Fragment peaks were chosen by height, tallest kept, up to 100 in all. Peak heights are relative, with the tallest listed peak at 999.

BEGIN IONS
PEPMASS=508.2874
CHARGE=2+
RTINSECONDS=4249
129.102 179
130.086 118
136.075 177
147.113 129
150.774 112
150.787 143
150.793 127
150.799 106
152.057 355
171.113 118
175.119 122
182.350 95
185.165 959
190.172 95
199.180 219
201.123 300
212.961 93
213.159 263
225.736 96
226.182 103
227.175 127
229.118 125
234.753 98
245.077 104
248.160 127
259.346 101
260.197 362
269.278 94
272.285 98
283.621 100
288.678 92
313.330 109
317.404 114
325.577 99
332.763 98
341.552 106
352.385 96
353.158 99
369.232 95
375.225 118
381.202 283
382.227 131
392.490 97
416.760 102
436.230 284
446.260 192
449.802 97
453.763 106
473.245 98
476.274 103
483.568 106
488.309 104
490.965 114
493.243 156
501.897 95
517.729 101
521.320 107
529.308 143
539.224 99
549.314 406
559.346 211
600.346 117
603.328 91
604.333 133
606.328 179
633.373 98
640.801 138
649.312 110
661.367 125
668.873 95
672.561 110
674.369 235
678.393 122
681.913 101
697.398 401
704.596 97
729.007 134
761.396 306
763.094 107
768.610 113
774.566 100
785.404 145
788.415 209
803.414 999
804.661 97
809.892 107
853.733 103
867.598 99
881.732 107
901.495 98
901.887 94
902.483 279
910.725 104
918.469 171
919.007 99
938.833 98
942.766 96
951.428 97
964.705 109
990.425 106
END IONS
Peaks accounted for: {"y7": 803.41, "a2": 185.17, "y2": 260.20, "y8": 902.48, "b2": 213.16, "y6": 674.37, "y5": 559.35, "y4": 446.26, "y1-18": 129.10, "y7-18": 785.40, "y1": 147.11, "y1-17": 130.09, "y3": 375.23}
Possible peptides:
  LVEDIADLK [very strong]
PTMs: none
Elemental formula: C45H78N10O16
Calculated monoisotopic mass: 1014.5597 Da
Error: +0.5 ppm
Matched intensity: 27%
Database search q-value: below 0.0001
Organism: Chlamydomonas reinhardtii
Order taken from the database: none

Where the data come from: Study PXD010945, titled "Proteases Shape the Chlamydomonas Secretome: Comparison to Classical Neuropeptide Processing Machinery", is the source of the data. The sample comes from Chlamydomonas reinhardtii. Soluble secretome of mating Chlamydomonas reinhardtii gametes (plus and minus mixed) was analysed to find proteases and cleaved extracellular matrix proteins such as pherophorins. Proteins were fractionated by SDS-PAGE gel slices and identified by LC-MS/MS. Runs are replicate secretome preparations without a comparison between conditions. Recorded for this sample: material: soluble secretome of mating gametes; extract: SDS-PAGE gel slice, tryptic digest. The protein sample was treated with trypsin for digestion. Instrument for these spectra: Orbitrap Fusion.